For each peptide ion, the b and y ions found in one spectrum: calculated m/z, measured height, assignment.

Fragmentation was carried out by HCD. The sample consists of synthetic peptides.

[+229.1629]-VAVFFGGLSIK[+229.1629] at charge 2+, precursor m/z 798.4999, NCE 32
329.239|809 b1
376.276|709 y1
400.276|899 b2
489.360|220 y2
499.344|999 b3
576.392|390 y3
646.413|599 b4
689.476|90 y4
746.497|190 y5
793.481|310 b5
803.519|509 y6
850.502|130 b6
907.524|120 b7
950.587|400 y7
1020.608|130 b8
1097.656|490 y8
1107.640|120 b9
1196.724|190 y9
1220.724|40 b10
1267.761|340 y10